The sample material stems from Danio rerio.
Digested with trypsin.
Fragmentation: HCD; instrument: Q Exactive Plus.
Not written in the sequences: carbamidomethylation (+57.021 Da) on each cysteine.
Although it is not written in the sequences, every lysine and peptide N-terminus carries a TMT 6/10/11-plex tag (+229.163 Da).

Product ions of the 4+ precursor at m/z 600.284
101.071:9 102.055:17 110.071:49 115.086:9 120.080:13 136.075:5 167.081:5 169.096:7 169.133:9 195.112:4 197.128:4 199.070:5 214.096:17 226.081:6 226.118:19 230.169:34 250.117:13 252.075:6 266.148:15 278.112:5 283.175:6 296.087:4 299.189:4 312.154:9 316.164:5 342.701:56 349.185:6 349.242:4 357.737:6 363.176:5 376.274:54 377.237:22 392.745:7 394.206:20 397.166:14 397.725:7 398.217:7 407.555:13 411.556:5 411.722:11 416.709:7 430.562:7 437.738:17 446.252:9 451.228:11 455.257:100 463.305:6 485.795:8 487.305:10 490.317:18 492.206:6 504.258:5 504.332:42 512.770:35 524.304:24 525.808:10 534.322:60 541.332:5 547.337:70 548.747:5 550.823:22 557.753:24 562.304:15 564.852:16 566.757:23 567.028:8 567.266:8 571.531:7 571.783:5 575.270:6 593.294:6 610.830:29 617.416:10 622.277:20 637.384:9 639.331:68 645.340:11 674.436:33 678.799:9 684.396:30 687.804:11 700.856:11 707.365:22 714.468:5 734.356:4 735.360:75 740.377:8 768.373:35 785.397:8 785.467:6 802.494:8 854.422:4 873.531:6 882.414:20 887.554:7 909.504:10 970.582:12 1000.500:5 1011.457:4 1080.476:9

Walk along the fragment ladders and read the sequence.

The neutral mass of the precursor (m/z 600.284, 4+) is 2397.107 Da.

Reading the y ions from the C-terminus, with water plus a proton (19.018) as the start:
y1 376.274: +357.256 = K(+229.16)
y2 490.317: +114.043 = N
y3 547.337: +57.020 = G
y4 684.396: +137.059 = H
y6 909.504: +225.108 = possibly P + Q (order not shown)
The gap from the last y ion to the whole peptide (MH+) is 1488.61, which corresponds to an open gap

Starting from a proton (1.007), the b series reads from the N-terminus:
b1 377.237: +376.230 = F with the terminal +229.16
b2 524.304: +147.067 = F
b3 639.331: +115.027 = D
b4 768.373: +129.042 = E
b5 882.414: +114.041 = N
b6 1011.457: +129.043 = E

The complement of y 909.504 lies 478.16 from b 1011.457: an open gap

That gives FFDENE<478.16><225.108>HGNK; these steps do not settle the rest.

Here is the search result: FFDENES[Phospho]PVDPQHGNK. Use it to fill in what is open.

Gap 478.16 -> S[Phospho]PVD (478.146)
Gap 225.108 -> PQ (225.111)
Peptide mass: 2397.104 Da (calculated).

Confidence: 99%
Peak annotations: imm Q = 101.071, imm E = 102.055, imm H = 110.071, imm F = 120.080, PV-CO internal = 169.133, PV internal = 197.128, PQ internal = 226.118, whole tag = 230.169, PVD internal = 312.154, y4++ = 342.701, a1 = 349.242, PQH internal = 363.176, y1 = 376.274, b1 = 377.237, y5-NH3++ = 398.217, y9+++ = 407.555, y6++ = 455.257, y2 = 490.317, y7-NH3++ = 504.258, y7++ = 512.770, b2 = 524.304, y3 = 547.337, y8++ = 562.304, y9++ = 610.830, b3 = 639.331, y10-H3PO4++ = 645.340, y4 = 684.396, a4 = 740.377, b4 = 768.373, a5 = 854.422, b5 = 882.414, y6 = 909.504, b6 = 1011.457, b7-H3PO4 = 1080.476